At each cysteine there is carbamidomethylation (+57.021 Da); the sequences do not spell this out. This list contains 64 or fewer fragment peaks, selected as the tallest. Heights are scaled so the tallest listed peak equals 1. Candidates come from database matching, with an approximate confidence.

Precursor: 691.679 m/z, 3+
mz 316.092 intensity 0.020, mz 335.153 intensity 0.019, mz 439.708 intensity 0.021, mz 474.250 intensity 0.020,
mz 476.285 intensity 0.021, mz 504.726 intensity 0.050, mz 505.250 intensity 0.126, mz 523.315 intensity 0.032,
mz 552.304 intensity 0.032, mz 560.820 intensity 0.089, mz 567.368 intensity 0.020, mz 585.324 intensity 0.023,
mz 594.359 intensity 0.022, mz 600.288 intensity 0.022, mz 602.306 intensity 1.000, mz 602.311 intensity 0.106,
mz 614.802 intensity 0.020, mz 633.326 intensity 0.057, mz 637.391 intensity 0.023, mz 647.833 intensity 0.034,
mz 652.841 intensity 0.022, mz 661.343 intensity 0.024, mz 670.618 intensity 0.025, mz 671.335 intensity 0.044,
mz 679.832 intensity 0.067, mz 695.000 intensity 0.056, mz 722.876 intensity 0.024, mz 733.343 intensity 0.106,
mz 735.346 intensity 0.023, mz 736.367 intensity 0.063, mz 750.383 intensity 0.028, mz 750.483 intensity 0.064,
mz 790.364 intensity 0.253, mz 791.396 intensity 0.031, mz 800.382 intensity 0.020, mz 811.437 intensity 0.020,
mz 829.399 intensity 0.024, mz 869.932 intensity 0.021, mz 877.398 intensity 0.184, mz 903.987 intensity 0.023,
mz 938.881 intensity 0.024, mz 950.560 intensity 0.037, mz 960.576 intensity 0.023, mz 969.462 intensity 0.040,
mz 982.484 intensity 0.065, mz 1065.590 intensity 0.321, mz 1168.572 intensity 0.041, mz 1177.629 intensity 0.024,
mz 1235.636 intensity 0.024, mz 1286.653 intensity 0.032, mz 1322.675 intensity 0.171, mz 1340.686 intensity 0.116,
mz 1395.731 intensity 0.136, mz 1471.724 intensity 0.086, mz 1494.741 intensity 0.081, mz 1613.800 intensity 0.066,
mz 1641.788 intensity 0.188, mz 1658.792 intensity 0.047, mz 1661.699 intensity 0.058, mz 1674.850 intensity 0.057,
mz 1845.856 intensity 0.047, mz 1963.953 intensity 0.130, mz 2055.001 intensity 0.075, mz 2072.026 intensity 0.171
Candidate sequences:
1. VKPGAIAIAEDMSGMPGLCR [0.99]
Chemical formula: C87H149N25O27S3; Calculated monoisotopic mass: 2072.0217 Da; Backbone bonds with an ion: 11 of 19; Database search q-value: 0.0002; Taxon: Akkermansia muciniphila; Observed mass: 2072.015 Da
Annotated peaks: 335.153: y2, 504.726: y9++, 505.250: y4, 602.306: y5, 633.326: b13-H2O++, 637.391: b7, 733.343: y6, 736.367: b15++, 750.483: b8, 790.364: y7, 869.932: b18++, 877.398: y8, 950.560: b10, 1065.590: b11, 1322.675: b14-H2O, 1340.686: b14, 1471.724: b15, 1845.856: y18

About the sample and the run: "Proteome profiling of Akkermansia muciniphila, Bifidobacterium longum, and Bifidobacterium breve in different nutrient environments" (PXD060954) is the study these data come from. The sample comes from Akkermansia muciniphila ATCC BAA-835. The sample: strain: ATCC BAA-835; treatment: monoculture; medium: BHI base medium; material: cell pellet; time: 24 h. Protease: trypsin. Analysis was carried out on timsTOF Pro.